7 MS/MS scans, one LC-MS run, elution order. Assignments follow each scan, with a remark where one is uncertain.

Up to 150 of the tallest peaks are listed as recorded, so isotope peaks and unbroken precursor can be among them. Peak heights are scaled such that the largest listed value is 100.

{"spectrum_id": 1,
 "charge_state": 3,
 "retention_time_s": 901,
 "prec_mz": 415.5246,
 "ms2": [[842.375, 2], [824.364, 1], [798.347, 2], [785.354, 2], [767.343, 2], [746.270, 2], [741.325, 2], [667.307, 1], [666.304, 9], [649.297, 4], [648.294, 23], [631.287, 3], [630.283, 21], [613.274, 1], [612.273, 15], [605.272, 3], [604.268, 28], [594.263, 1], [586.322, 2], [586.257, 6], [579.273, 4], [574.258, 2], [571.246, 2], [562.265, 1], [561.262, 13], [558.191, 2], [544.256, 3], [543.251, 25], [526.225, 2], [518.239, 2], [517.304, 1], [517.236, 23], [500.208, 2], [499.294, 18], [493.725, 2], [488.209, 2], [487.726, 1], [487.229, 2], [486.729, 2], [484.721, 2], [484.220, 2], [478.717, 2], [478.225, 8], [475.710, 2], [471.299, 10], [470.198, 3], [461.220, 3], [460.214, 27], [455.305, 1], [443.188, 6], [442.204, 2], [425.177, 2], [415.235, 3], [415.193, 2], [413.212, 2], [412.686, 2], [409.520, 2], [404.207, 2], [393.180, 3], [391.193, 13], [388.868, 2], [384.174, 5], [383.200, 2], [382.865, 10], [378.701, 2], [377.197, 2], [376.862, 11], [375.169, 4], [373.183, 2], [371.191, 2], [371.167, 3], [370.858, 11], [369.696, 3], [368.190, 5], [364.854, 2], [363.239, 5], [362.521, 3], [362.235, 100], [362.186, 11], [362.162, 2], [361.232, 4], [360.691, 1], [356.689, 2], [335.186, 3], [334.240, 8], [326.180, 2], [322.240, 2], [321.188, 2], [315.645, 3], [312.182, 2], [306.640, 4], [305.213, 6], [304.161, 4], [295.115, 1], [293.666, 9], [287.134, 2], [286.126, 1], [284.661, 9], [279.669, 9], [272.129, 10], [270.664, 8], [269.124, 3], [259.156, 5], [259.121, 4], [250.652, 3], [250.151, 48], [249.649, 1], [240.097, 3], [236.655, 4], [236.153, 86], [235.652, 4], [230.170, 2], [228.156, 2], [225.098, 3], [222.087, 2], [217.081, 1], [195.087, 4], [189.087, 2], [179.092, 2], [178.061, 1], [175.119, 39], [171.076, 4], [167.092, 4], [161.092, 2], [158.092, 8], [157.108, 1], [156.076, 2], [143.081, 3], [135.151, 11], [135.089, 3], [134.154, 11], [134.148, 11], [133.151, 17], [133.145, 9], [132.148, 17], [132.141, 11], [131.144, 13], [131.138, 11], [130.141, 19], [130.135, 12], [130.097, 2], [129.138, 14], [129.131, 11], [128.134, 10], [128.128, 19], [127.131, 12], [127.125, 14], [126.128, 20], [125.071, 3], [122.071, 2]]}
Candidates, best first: {"[TMTpro]-GHST[Phospho]SSER": "70%", "[TMTpro]-GHS[Phospho]TSSER": "15%", "[TMTpro]-GHSTS[Phospho]SER": "10%"}
Same sequence; the site is what is uncertain.
Fragment matches (top candidate): 126.128 = reporter, 127.125 = reporter, 127.131 = reporter, 128.128 = reporter, 128.134 = reporter, 129.131 = reporter, 129.138 = reporter, 130.135 = reporter, 130.141 = reporter, 131.138 = reporter, 131.144 = reporter, 132.141 = reporter, 132.148 = reporter, 133.145 = reporter, 133.151 = reporter, 134.148 = reporter, 134.154 = reporter, 135.151 = reporter, 157.108 = y_1-H2O, 158.092 = y_1-NH3, 175.119 = y_1, 189.087 = internal-SE-CO, 217.081 = internal-SE, 225.098 = internal-HS, 250.151 = b_2^2, 250.652 = b_2^2 isotope, 284.661 = b_3-H2O^2, 287.134 = y_2-NH3, 293.666 = b_3^2, 295.115 = y_7^3, 304.161 = y_2, 305.213 = tag ion, 334.240 = a_1, 335.186 = b_4-H3PO4^2, 362.235 = b_1, 363.239 = b_1 isotope, 373.183 = y_3-H2O, 375.169 = b_4-H2O^2, 378.701 = b_5-H3PO4^2, 382.865 = precursor-H3PO4^3, 383.200 = precursor-H3PO4^3 isotope, 384.174 = b_4^2, 391.193 = y_3, 393.180 = y_7-H3PO4^2, 409.520 = precursor-H2O^3, 460.214 = y_4-H2O, 461.220 = y_4-H2O isotope, 471.299 = a_2, 478.225 = y_4, 499.294 = b_2, 561.262 = y_5-H3PO4, 562.265 = y_5-H3PO4 isotope, 586.322 = b_3, 648.294 = y_6-H3PO4, 649.297 = y_6-H3PO4 isotope, 746.270 = y_6, 767.343 = b_4, 785.354 = y_7-H3PO4

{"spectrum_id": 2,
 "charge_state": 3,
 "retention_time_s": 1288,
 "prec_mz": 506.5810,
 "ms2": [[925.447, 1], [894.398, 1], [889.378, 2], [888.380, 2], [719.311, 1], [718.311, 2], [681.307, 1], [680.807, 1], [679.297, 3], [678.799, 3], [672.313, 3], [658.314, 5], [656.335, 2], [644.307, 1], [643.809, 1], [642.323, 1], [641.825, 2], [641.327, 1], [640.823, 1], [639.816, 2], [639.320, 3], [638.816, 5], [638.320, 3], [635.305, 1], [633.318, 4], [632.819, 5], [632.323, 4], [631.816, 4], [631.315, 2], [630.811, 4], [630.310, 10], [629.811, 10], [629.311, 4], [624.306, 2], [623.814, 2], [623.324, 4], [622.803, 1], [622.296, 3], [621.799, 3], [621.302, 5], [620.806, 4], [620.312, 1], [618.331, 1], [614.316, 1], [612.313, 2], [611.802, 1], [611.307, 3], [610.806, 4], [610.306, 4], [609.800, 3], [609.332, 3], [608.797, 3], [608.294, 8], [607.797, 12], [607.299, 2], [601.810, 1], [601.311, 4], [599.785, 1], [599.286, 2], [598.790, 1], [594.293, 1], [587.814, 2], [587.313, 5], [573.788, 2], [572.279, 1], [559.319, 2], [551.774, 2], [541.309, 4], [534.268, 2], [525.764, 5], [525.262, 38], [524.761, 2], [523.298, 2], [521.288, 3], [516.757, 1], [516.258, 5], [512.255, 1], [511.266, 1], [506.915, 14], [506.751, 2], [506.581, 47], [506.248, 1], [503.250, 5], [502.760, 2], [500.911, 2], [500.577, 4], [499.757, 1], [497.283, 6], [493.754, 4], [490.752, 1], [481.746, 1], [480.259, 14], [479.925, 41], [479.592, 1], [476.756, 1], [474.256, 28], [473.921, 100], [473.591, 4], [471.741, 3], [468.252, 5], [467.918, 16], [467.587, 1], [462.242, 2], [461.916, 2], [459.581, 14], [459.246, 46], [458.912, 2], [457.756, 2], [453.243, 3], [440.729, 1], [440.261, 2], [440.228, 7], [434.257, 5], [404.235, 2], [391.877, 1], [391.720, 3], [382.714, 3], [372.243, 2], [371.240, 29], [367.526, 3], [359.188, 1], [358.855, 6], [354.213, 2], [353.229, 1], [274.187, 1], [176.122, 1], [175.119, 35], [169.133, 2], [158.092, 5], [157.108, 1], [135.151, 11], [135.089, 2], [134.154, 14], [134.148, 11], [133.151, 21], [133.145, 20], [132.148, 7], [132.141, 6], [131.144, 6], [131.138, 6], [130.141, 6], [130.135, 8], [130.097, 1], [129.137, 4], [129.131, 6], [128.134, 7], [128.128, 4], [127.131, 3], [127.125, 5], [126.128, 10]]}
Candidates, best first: {"[TMTpro]-ESSRDTS[Phospho]PVR": "95%"}
Fragment matches: 126.128 = reporter, 127.125 = reporter, 127.131 = reporter, 128.128 = reporter, 128.134 = reporter, 129.131 = reporter, 129.137 = reporter, 130.135 = reporter, 130.141 = reporter, 131.138 = reporter, 131.144 = reporter, 132.141 = reporter, 132.148 = reporter, 133.145 = reporter, 133.151 = reporter, 134.148 = reporter, 134.154 = reporter, 135.151 = reporter, 157.108 = y_1-H2O, 158.092 = y_1-NH3, 175.119 = y_1, 176.122 = y_1 isotope, 274.187 = y_2, 353.229 = y_3-H2O, 354.213 = y_3-NH3, 371.240 = y_3, 372.243 = y_3 isotope, 382.714 = b_4^2, 434.257 = b_1, 440.228 = b_5^2, 440.261 = y_4-H3PO4, 440.729 = b_5^2 isotope, 473.921 = precursor-H3PO4^3, 474.256 = precursor-H3PO4^3 isotope, 481.746 = b_6-H2O^2, 490.752 = b_6^2, 493.754 = y_9-H3PO4^2, 500.577 = precursor-H2O^3, 500.911 = precursor-H2O^3 isotope, 506.581 = precursor^3, 506.915 = precursor^3 isotope, 521.288 = b_2, 525.262 = b_7-H3PO4^2, 525.764 = b_7-H3PO4^2 isotope, 541.309 = y_5-H3PO4, 573.788 = b_8-H3PO4^2, 623.324 = b_9-H3PO4^2, 656.335 = y_6-H3PO4, 672.313 = b_9^2

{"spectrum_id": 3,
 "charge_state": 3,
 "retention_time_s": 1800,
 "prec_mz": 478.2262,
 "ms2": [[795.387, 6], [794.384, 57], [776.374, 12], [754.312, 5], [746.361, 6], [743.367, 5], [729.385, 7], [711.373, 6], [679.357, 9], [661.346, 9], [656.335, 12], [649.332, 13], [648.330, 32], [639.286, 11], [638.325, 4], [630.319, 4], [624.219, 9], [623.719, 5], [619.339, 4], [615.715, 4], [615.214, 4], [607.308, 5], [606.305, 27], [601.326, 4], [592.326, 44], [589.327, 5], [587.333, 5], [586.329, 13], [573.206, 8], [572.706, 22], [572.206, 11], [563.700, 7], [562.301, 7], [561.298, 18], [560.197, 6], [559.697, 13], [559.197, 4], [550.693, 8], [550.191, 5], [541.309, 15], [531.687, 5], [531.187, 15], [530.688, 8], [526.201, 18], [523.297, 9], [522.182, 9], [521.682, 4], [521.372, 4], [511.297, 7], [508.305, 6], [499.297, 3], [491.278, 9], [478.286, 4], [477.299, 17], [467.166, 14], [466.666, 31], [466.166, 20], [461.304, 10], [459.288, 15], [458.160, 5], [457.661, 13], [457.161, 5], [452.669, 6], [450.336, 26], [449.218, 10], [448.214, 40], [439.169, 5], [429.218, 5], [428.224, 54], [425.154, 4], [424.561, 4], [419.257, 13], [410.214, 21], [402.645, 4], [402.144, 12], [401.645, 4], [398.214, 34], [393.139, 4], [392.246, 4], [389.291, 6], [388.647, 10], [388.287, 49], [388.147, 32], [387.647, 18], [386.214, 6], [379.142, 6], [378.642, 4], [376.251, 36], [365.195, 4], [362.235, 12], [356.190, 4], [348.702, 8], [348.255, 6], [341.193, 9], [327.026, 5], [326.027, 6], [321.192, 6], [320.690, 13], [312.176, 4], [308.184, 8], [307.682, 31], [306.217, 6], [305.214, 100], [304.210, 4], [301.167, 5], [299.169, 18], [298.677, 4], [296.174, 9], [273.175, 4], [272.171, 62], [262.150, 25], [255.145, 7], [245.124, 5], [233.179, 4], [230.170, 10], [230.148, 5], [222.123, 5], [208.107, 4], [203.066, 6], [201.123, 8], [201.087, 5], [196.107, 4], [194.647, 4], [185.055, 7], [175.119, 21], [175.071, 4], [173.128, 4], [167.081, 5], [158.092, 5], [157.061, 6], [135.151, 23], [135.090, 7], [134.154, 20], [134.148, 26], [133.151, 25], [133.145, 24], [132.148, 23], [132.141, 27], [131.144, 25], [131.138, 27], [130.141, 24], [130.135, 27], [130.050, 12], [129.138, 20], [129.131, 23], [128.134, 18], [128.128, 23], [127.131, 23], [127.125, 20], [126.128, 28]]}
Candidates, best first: {"[TMTpro]-ATDSDLSS[Phospho]PR": "98%"}
Fragment matches: 126.128 = reporter, 127.125 = reporter, 127.131 = reporter, 128.128 = reporter, 128.134 = reporter, 129.131 = reporter, 129.138 = reporter, 130.135 = reporter, 130.141 = reporter, 131.138 = reporter, 131.144 = reporter, 132.141 = reporter, 132.148 = reporter, 133.145 = reporter, 133.151 = reporter, 134.148 = reporter, 134.154 = reporter, 135.151 = reporter, 158.092 = y_1-NH3, 175.119 = y_1, 255.145 = y_2-NH3, 272.171 = y_2, 273.175 = y_2 isotope, 305.214 = tag ion, 306.217 = tag ion isotope, 341.193 = y_3-H3PO4, 348.255 = a_1, 376.251 = b_1, 428.224 = y_4-H3PO4, 439.169 = y_3, 459.288 = b_2-H2O, 526.201 = y_4, 541.309 = y_5-H3PO4, 592.326 = b_3, 639.286 = y_5, 656.335 = y_6-H3PO4, 661.346 = b_4-H2O, 679.357 = b_4, 743.367 = y_7-H3PO4, 754.312 = y_6, 776.374 = b_5-H2O, 794.384 = b_5, 795.387 = b_5 isotope

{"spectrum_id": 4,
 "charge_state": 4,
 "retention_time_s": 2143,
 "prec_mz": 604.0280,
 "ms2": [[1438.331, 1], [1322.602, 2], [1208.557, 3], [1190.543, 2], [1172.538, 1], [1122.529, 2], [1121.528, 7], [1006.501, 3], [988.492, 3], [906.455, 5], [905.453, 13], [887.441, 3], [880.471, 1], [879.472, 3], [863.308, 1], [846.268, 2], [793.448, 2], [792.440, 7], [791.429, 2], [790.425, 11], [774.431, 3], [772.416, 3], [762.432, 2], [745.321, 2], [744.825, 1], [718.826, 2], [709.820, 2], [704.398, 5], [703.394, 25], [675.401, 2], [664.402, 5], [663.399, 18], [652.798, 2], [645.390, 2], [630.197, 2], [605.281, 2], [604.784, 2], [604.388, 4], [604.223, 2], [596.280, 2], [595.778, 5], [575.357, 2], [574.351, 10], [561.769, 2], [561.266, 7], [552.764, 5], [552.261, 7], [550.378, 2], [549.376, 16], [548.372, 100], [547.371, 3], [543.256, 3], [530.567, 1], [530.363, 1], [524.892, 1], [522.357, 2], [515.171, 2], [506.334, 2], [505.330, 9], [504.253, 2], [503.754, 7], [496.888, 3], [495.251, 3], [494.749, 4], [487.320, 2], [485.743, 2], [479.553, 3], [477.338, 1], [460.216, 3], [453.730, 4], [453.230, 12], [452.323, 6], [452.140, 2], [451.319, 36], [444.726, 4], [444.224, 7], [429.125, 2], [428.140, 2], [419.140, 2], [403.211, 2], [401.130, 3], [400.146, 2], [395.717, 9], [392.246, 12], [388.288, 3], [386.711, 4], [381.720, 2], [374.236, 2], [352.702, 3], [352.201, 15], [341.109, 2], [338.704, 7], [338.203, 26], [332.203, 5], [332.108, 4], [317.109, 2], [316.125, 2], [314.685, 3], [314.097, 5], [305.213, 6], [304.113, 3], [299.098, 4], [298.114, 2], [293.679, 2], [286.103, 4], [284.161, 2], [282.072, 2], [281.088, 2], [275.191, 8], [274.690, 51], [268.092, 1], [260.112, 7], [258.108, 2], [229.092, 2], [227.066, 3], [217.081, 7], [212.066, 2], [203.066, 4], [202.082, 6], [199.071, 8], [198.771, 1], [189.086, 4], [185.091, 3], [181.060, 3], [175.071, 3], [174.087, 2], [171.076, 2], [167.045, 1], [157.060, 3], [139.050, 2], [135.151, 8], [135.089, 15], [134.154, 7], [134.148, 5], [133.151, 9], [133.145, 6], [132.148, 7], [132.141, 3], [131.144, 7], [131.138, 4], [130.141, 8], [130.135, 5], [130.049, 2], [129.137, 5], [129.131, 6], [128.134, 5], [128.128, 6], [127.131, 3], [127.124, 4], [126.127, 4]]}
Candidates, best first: {"[TMTpro]-SLS[Phospho]ESDTDSNNSEDPK[TMTpro]": "98%"}
Fragment matches: 126.127 = reporter, 127.124 = reporter, 127.131 = reporter, 128.128 = reporter, 128.134 = reporter, 129.131 = reporter, 129.137 = reporter, 130.135 = reporter, 130.141 = reporter, 131.138 = reporter, 131.144 = reporter, 132.141 = reporter, 132.148 = reporter, 133.145 = reporter, 133.151 = reporter, 134.148 = reporter, 134.154 = reporter, 135.151 = reporter, 174.087 = internal-SN-CO, 175.071 = internal-SD-CO, 189.086 = internal-ES-CO, 199.071 = internal-ES-H2O, 202.082 = internal-SN, 203.066 = internal-SD, 217.081 = internal-ES, 229.092 = internal-NN, 274.690 = y_2^2, 275.191 = y_2^2 isotope, 281.088 = internal-LS[Phospho], 286.103 = internal-SDT-H2O, 298.114 = internal-SNN-H2O, 299.098 = internal-DSN-H2O, 304.113 = internal-SDT, 305.213 = tag ion, 314.097 = internal-ESD-H2O, 316.125 = internal-SNN, 317.109 = internal-DSN, 332.108 = internal-ESD, 332.203 = y_3^2, 392.246 = b_1, 419.140 = internal-SDTD, 451.319 = y_1, 452.323 = y_1 isotope, 477.338 = a_2, 487.320 = b_2-H2O, 505.330 = b_2, 506.334 = b_2 isotope, 530.363 = y_2-H2O, 548.372 = y_2, 549.376 = y_2 isotope, 550.378 = y_2 2nd isotope, 574.351 = b_3-H3PO4, 575.357 = b_3-H3PO4 isotope, 645.390 = y_3-H2O, 663.399 = y_3, 664.402 = y_3 isotope, 703.394 = b_4-H3PO4, 704.398 = b_4-H3PO4 isotope, 774.431 = y_4-H2O, 790.425 = b_5-H3PO4, 791.429 = b_5-H3PO4 isotope, 792.440 = y_4, 793.448 = y_4 isotope, 879.472 = y_5, 880.471 = y_5 isotope, 905.453 = b_6-H3PO4, 906.455 = b_6-H3PO4 isotope, 1006.501 = b_7-H3PO4, 1121.528 = b_8-H3PO4, 1122.529 = b_8-H3PO4 isotope, 1208.557 = b_9-H3PO4, 1322.602 = b_10-H3PO4

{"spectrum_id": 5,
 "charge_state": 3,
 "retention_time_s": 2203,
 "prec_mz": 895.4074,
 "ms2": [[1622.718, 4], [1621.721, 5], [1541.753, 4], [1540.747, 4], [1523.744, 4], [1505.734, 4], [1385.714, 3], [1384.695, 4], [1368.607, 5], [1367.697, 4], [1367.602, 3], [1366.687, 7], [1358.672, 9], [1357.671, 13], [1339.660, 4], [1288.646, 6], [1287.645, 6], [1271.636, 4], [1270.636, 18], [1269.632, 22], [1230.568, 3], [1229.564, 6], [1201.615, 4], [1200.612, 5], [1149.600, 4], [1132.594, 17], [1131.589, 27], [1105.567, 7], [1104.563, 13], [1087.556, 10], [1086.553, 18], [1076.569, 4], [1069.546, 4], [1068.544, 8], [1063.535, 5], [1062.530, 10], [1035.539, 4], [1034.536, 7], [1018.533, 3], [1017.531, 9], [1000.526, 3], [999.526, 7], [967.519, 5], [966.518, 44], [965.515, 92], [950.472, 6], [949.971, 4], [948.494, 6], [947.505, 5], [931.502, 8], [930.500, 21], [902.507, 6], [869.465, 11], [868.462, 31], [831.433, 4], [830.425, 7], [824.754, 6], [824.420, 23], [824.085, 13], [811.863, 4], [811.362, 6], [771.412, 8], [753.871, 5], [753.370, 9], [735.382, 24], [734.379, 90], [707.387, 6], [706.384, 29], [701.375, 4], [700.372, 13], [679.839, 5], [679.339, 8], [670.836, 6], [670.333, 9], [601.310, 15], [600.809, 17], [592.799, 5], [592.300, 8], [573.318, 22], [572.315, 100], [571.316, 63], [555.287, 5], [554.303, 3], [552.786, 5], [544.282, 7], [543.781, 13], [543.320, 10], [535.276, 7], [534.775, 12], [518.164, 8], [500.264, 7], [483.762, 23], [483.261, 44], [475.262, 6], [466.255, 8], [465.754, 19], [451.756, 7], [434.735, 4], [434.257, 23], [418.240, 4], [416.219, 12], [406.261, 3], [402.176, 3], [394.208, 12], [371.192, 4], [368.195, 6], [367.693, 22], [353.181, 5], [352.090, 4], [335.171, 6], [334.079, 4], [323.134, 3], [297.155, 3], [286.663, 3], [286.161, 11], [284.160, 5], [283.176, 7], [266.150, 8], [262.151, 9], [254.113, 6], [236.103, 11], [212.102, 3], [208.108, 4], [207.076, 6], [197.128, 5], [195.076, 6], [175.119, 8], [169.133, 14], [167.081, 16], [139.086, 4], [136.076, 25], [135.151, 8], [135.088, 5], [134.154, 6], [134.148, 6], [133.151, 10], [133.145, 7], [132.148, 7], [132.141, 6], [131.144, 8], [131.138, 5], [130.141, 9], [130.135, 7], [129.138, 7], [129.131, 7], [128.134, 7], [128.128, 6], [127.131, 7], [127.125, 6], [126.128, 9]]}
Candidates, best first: {"[TMTpro]-EHYPVSSPSS[Phospho]PS[Phospho]PPAQPGGVSR": "95%"}
Fragment matches: 126.128 = reporter, 127.125 = reporter, 127.131 = reporter, 128.128 = reporter, 128.134 = reporter, 129.131 = reporter, 129.138 = reporter, 130.135 = reporter, 130.141 = reporter, 131.138 = reporter, 131.144 = reporter, 132.141 = reporter, 132.148 = reporter, 133.145 = reporter, 133.151 = reporter, 134.148 = reporter, 134.154 = reporter, 135.151 = reporter, 136.076 = imm(Y), 169.133 = internal-PV-CO, 175.119 = y_1, 197.128 = internal-PV, 212.102 = internal-PGG, 262.151 = y_2, 266.150 = internal-PPA, 284.160 = internal-PVS, 286.161 = b_2^2, 286.663 = b_2^2 isotope, 297.155 = internal-PAQ, 334.079 = internal-PSS[Phospho]-H2O, 352.090 = internal-PSS[Phospho], 367.693 = b_3^2, 368.195 = b_3^2 isotope, 371.192 = internal-PVSS, 394.208 = internal-PPAQ, 406.261 = a_1, 416.219 = b_4^2, 418.240 = y_4, 434.257 = b_1, 434.735 = y_9^2, 465.754 = b_5^2, 466.255 = b_5^2 isotope, 475.262 = y_5, 483.261 = y_10^2, 483.762 = y_10^2 isotope, 500.264 = b_6-H2O^2, 543.320 = a_2, 543.781 = b_7-H2O^2, 544.282 = b_7-H2O^2 isotope, 552.786 = b_7^2, 554.303 = y_6-H2O, 555.287 = y_6-NH3, 571.316 = b_2, 572.315 = y_6, 573.318 = y_6 isotope, 592.300 = b_8-H2O^2, 592.799 = b_8-H2O^2 isotope, 679.339 = b_10-H3PO4^2, 679.839 = b_10-H3PO4^2 isotope, 700.372 = y_7, 701.375 = y_7 isotope, 706.384 = a_3, 707.387 = a_3 isotope, 734.379 = b_3, 735.382 = b_3 isotope, 771.412 = y_8, 811.362 = b_12-H3PO4^2, 811.863 = b_12-H3PO4^2 isotope, 868.462 = y_9, 869.465 = y_9 isotope, 902.507 = a_5, 930.500 = b_5, 931.502 = b_5 isotope, 947.505 = y_10-H2O, 948.494 = y_10-NH3, 965.515 = y_10, 966.518 = y_10 isotope, 967.519 = y_10 2nd isotope, 999.526 = b_6-H2O, 1000.526 = b_6-H2O isotope, 1017.531 = b_6, 1018.533 = b_6 isotope, 1034.536 = y_11-H3PO4, 1035.539 = y_11-H3PO4 isotope, 1076.569 = a_7, 1086.553 = b_7-H2O, 1087.556 = b_7-H2O isotope, 1104.563 = b_7, 1105.567 = b_7 isotope, 1131.589 = y_12-H3PO4, 1132.594 = y_12-H3PO4 isotope, 1229.564 = y_12, 1230.568 = y_12 isotope, 1288.646 = b_9, 1357.671 = b_10-H3PO4, 1358.672 = b_10-H3PO4 isotope, 1621.721 = b_12-H3PO4, 1622.718 = b_12-H3PO4 isotope

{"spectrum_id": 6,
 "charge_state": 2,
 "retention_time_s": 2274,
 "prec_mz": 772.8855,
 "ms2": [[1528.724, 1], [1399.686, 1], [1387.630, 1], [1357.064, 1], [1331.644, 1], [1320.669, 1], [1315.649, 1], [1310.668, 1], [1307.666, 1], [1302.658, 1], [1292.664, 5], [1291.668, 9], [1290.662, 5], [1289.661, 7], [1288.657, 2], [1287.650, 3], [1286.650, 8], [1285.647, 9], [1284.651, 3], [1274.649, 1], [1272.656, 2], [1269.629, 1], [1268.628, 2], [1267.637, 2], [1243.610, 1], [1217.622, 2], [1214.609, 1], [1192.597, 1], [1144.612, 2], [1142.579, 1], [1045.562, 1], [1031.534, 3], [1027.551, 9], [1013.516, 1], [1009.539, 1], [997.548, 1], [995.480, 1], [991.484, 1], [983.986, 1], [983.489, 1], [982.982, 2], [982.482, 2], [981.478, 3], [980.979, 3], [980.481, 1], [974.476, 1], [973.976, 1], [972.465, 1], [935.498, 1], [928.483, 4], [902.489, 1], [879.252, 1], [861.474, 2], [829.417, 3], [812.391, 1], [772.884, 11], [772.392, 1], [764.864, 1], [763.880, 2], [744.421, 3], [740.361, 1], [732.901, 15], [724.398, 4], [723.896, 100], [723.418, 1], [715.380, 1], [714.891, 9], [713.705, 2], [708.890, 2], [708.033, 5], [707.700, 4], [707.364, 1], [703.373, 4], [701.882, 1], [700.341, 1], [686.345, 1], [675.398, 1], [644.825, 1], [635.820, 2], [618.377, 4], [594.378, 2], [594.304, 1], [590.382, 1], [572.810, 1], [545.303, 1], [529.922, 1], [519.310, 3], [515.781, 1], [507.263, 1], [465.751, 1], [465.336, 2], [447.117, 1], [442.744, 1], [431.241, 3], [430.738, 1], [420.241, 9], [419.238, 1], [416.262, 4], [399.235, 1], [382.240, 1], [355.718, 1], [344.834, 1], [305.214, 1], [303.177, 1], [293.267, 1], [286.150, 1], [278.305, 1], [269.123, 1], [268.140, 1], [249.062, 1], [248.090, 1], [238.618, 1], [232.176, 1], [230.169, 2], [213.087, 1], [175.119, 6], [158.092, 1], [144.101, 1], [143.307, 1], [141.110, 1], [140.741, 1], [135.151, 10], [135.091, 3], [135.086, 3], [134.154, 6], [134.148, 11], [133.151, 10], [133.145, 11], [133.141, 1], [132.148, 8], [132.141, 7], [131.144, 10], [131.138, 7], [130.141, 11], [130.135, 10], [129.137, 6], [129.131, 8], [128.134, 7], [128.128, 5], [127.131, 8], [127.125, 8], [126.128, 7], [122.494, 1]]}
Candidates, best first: {"[TMTpro]-DVVGS[Phospho]GTELQR": "98%"}
Fragment matches: 126.128 = reporter, 127.125 = reporter, 127.131 = reporter, 128.128 = reporter, 128.134 = reporter, 129.131 = reporter, 129.137 = reporter, 130.135 = reporter, 130.141 = reporter, 131.138 = reporter, 131.144 = reporter, 132.141 = reporter, 132.148 = reporter, 133.141 = reporter, 133.145 = reporter, 133.151 = reporter, 134.148 = reporter, 134.154 = reporter, 135.151 = reporter, 158.092 = y_1-NH3, 175.119 = y_1, 286.150 = y_2-NH3, 303.177 = y_2, 305.214 = tag ion, 399.235 = y_3-NH3, 416.262 = y_3, 420.241 = b_1, 519.310 = b_2, 545.303 = y_4, 590.382 = a_3, 618.377 = b_3, 675.398 = b_4, 686.345 = y_6-NH3, 703.373 = y_6, 723.896 = precursor-H3PO4^2, 724.398 = precursor-H3PO4^2 isotope, 744.421 = b_5-H3PO4, 763.880 = precursor-H2O^2, 772.884 = precursor^2, 829.417 = y_8-H3PO4, 902.489 = b_7-H3PO4, 928.483 = y_9-H3PO4, 1027.551 = y_10-H3PO4, 1031.534 = b_8-H3PO4, 1144.612 = b_9-H3PO4

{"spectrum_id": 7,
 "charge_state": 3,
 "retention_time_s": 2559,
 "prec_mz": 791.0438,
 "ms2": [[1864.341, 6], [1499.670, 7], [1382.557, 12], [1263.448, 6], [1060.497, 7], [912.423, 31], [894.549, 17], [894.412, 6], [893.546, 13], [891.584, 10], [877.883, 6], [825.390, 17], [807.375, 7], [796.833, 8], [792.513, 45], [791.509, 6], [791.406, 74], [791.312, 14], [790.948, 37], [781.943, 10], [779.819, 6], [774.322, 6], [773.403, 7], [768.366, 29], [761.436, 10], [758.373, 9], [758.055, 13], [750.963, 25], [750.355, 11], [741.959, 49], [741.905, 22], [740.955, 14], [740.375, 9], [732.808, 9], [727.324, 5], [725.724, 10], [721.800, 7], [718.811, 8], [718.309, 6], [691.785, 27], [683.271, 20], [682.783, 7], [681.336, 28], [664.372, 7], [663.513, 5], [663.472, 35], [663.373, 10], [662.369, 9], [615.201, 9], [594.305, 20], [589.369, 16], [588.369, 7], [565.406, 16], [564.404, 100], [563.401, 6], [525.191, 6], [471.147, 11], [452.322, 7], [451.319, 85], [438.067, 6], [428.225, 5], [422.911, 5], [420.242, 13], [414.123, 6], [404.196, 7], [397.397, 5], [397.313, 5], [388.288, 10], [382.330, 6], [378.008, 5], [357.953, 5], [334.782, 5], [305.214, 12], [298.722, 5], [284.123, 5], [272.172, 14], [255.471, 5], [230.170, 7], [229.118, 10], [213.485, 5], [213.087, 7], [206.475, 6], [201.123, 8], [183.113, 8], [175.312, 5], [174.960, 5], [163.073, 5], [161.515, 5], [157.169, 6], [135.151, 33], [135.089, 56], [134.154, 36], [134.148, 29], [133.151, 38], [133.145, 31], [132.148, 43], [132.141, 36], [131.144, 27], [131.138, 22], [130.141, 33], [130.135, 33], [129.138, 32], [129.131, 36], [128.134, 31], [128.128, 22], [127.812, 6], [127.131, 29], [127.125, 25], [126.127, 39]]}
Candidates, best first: {"[TMTpro]-DSSSSGSGS[Phospho]DNDVEVIK[TMTpro]": "95%"}
Fragment matches: 126.127 = reporter, 127.125 = reporter, 127.131 = reporter, 128.128 = reporter, 128.134 = reporter, 129.131 = reporter, 129.138 = reporter, 130.135 = reporter, 130.141 = reporter, 131.138 = reporter, 131.144 = reporter, 132.141 = reporter, 132.148 = reporter, 133.145 = reporter, 133.151 = reporter, 134.148 = reporter, 134.154 = reporter, 135.151 = reporter, 201.123 = internal-VE-CO, 229.118 = internal-VE, 305.214 = tag ion, 420.242 = b_1, 451.319 = y_1, 452.322 = y_1 isotope, 564.404 = y_2, 565.406 = y_2 isotope, 594.305 = b_3, 663.472 = y_3, 681.336 = b_4, 740.375 = a_5, 750.355 = b_5-H2O, 768.366 = b_5, 807.375 = b_6-H2O, 825.390 = b_6, 891.584 = y_5, 894.412 = b_7-H2O, 912.423 = b_7, 1382.557 = b_12-H3PO4

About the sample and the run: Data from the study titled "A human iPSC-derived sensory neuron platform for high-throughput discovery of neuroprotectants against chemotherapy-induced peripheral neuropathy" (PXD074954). Species of origin: Homo sapiens. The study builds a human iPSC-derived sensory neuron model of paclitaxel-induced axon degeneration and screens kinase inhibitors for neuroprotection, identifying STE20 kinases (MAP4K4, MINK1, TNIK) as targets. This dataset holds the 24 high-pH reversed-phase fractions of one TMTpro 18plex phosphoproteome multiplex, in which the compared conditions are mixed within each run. The protease here was trypsin. The peptide ions were fragmented by HCD; the mass spectrometer was Orbitrap Ascend.